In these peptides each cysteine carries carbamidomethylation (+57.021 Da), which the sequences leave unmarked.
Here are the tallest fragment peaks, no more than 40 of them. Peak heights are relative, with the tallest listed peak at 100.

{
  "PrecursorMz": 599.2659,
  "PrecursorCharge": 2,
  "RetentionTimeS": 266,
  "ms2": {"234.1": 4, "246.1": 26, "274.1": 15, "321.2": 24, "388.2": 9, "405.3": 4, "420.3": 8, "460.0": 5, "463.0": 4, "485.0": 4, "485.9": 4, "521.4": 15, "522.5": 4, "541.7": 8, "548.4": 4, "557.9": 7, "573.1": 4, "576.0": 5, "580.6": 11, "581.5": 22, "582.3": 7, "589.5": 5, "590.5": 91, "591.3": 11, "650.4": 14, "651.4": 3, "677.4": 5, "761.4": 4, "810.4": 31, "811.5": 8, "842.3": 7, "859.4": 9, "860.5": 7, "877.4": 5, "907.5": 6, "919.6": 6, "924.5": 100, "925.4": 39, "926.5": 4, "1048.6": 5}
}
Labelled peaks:
| m/z | ion |
|---|---|
| 234.1 | y2 |
| 321.2 | y3 |
| 420.3 | y4 |
| 521.4 | y5 |
| 650.4 | y6 |
| 810.4 | y7 |
| 924.5 | y8 |
| 463.0 | y8^2 |
| 274.1 | b2 |
| 388.2 | b3 |
| 548.4 | b4 |
| 677.4 | b5 |
| 877.4 | b7 |
| 907.5 | y8-NH3 |
| 761.4 | b6-NH3 |
| 859.4 | b7-H2O |
| 246.1 | a2 |
| 590.5 | p-H2O^2 |
| 522.5 | y5 iso1 |
| 651.4 | y6 iso1 |
| 811.5 | y7 iso1 |
| 925.4 | y8 iso1 |
Candidate sequences:
1) CLNCETVSSK, probability 99%
Chemical formula: C46H80N14O19S2
Monoisotopic mass: 1196.5166 Da
Precursor mass error: +0.6 ppm
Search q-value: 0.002
From protein: Ubiquitin carboxyl-terminal hydrolase 46 (Usp46, P62069)
Species: Mus musculus

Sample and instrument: Species of origin: Mus musculus. The sample: strain: Neuro2a; material: cells; treatment: biotin; extract: streptavidin pull-down, SDS-PAGE gel slice, in-gel trypsin digest; method: nanoLC C18, LTQ-Orbitrap Velos Pro, data-dependent CID. The peptides come from proteins digested with trypsin. Low-resolution MS/MS; allow 0.5 m/z on fragment masses.